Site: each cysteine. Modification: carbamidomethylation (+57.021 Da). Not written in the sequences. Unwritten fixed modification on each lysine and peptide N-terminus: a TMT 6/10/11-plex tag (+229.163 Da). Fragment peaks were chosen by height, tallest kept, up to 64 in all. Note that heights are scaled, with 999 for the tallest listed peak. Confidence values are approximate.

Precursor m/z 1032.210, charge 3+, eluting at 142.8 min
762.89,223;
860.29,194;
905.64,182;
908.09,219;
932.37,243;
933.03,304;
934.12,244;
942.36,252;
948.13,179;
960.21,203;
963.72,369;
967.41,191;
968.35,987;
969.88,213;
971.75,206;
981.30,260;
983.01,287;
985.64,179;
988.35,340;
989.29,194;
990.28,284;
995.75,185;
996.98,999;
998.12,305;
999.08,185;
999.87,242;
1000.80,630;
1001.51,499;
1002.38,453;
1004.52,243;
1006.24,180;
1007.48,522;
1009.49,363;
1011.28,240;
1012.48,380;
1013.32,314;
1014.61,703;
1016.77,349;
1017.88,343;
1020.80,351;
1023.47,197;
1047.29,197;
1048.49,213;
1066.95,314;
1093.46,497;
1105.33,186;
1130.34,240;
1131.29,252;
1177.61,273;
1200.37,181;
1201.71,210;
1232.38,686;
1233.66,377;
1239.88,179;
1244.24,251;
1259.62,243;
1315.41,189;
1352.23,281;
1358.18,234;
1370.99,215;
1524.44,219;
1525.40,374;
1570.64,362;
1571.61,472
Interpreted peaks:
mz,ion
762.89,y13²⁺
860.29,b6
932.37,y16²⁺
983.01,b16²⁺
988.35,b7
989.29,b7 isotope
996.98,y17²⁺
1001.51,y8
1047.29,b17²⁺
1130.34,y9
1232.38,b9
1259.62,y22²⁺
1524.44,y13
1570.64,b12
Matches:
* EFAAVLQDEPLQPLALEPLTEEEQR (confidence 0.90)
Calculated monoisotopic mass: 3093.6073 Da; Intensity explained: 25%; Backbone bonds with an ion: 8 of 24

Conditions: Biological source: Homo sapiens. Cleaved with trypsin. Fragmentation type: CID. Fragment m/z values are accurate only to about 0.5.